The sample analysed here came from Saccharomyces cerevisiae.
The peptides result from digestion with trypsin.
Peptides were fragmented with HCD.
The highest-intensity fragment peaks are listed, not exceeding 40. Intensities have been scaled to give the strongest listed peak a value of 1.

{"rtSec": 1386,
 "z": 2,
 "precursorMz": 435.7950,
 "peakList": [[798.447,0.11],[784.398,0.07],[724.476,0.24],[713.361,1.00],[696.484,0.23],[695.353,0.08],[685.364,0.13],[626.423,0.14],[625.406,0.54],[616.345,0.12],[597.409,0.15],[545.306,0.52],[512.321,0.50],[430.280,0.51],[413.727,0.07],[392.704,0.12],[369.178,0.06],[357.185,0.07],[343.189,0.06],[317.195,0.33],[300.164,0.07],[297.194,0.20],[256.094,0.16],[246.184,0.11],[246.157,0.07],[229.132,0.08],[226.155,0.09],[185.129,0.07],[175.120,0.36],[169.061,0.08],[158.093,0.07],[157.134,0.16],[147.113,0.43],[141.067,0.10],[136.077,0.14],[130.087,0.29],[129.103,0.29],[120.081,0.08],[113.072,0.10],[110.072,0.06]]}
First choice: RLIEIVK
Match confidence: 90%
Alternatives: none
Modified residues: none; Chemical formula: C40H75N11O10; Monoisotopic mass: 869.5698 Da; Share of listed intensity explained: 34%; Bonds covered: 3 of 6; Order not shown by the fragments: R1-E4
Interpreted peaks: b5 (625.406); b4 (512.321); y1 (147.113); y1-H2O (129.103); y1-NH3 (130.087); b6 (724.476); a6 (696.484); a5 (597.409); y2 (246.184)